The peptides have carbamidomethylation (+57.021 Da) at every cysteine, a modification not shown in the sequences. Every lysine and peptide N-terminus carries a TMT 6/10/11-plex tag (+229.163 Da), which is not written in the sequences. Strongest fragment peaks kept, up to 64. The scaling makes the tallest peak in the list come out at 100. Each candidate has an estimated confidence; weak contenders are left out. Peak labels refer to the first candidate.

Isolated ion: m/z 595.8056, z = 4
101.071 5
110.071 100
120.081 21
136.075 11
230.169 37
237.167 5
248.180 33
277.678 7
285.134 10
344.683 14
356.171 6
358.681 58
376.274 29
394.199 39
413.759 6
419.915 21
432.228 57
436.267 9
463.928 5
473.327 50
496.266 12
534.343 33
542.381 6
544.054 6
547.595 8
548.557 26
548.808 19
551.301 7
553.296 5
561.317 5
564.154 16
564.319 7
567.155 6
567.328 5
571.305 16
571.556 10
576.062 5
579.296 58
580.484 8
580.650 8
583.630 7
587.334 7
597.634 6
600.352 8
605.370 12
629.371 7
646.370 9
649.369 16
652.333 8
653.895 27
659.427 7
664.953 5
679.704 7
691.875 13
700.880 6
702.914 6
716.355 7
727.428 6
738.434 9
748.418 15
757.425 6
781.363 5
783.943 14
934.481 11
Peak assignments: 376.274 is y1 +K, 534.343 is y3 +GT, 649.369 is y4 +D, 432.228 is b2 +SD, 579.296 is b3 +F, 716.355 is b4 +H, 358.681 is b4²⁺, 394.199 is b5²⁺ +A, 629.371 is b7²⁺ +IK, 419.915 is b7³⁺, 691.875 is y8-H3PO4²⁺, 748.418 is y9-H3PO4²⁺, 783.943 is y10-H3PO4²⁺, 551.301 is a3, 571.305 is precursor-H3PO4⁴⁺, 285.134 is internal FH, 356.171 is internal FHA, 542.381 is internal AIK, 110.071 is immonium H, 120.081 is immonium F, 230.169 is whole tag, 571.556 is precursor-H3PO4⁴⁺+i
Possible identities:
#1 SDFHAIKCS[+79.9663]FDGTK (99%)
Mods: phosphorylation on S9
Formula: C94[13C]12H166N22[15N]3O32PS
Precursor mass error: +1.3 ppm
Matched intensity: 57%
Cleavages seen: 8 of 13
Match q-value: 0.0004
Protein: Neurabin-1 (ppp1r9ala, E7F571)
Organism: Danio rerio

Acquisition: Source species: Danio rerio. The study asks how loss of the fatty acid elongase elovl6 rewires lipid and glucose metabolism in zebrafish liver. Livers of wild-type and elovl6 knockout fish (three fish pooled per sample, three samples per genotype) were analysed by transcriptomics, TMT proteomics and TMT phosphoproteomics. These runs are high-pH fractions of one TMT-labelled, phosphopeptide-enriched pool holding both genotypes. Experimental condition: material: liver; extract: IMAC phosphopeptide enrichment; tmt mix: wild type and elovl6 knockout livers. The protease here was trypsin. The instrument was Q Exactive Plus, and the fragmentation method was HCD.